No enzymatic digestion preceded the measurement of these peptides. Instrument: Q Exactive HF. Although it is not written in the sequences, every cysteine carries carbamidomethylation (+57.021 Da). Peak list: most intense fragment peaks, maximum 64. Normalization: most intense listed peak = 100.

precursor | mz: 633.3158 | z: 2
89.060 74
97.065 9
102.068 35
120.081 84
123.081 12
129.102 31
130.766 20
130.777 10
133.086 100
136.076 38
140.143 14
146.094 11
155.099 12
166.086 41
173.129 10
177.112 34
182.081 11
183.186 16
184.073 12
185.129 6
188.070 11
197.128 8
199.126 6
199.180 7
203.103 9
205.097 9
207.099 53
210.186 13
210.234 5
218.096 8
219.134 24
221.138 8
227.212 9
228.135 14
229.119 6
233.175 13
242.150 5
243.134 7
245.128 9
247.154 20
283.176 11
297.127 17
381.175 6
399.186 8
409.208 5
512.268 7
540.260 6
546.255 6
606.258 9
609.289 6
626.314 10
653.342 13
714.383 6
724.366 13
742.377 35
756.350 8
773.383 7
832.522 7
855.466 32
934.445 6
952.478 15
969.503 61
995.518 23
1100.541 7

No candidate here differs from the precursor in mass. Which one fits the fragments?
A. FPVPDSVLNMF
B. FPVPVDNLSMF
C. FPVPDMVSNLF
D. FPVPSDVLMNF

A fits best. Matching b and y ions: 7 for A, 5 for B, 3 for C and 5 for D.

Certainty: 99%
Annotated peaks:
120.081: imm. F
166.086: y1
245.128: b2
297.127: y2
399.186: internal-VPDS
409.208: internal-PVPD
512.268: internal-PDSVL
626.314: internal-PDSVLN
714.383: a7
724.366: b7-H2O
742.377: b7
855.466: b8
952.478: b9-NH3
969.503: b9
1100.541: b10